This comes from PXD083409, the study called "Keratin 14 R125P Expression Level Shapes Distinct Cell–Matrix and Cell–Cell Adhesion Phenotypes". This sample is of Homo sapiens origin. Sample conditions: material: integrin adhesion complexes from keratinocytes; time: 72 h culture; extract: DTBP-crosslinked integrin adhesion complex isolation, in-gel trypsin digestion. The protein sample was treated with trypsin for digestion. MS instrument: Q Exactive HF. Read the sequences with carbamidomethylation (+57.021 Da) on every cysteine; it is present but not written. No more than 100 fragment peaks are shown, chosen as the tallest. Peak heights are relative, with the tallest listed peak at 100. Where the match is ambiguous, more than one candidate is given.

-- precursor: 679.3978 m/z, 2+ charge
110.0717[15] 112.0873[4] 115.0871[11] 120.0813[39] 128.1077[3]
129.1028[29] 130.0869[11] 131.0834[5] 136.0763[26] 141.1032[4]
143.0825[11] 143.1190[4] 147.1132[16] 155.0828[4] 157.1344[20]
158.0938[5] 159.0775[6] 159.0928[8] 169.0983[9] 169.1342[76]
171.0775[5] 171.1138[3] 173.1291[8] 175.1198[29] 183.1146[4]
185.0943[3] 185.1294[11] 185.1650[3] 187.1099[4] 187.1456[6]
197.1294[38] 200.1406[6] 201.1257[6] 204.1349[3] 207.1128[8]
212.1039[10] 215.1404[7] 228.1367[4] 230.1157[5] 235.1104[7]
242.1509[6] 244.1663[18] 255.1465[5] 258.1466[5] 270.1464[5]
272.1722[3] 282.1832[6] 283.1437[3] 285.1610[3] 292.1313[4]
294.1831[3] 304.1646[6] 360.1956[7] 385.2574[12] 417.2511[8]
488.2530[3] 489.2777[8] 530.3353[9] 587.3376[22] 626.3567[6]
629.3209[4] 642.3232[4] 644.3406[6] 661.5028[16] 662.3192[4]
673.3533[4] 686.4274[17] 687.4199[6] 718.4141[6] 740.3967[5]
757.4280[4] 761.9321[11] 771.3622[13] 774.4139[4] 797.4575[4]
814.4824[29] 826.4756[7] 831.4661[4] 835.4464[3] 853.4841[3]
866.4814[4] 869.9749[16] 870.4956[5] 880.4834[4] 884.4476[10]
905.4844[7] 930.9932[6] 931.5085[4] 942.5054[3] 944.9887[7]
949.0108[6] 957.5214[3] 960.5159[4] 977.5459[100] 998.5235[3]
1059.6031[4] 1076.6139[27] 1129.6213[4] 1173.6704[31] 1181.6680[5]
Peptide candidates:
1. LAPVYQK(fo)LLER	0.90
Molecular formula: C63H104N16O17 | Calculated mass: 1356.7765 Da | Error: +3.3 ppm | Explained intensity: 38% | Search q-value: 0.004 | Taxon: Homo sapiens | Stretches of unproven order: L1-A2
Fragment ions: y7 977.5459 | y9 1173.6704 | y1 175.1198 | y6 814.4824 | y8 1076.6139 | imm. Y 136.0763 | y9++ 587.3376 | a2 157.1344 | y5 686.4274 | b2 185.1294 | y4 530.3353 | y3 417.2511 | y7++ 489.2777 | internal PVY 360.1956 | b3 282.1832 | internal PVYQK(fo) 644.3406 | y2 304.1646 | y1-NH3 158.0938 | y6-NH3 797.4575 | internal PVYQK(fo)L 757.4280 | y8-NH3 1059.6031 | y7-NH3 960.5159 | imm. R-NH3 112.0873 | internal PVYQ 488.2530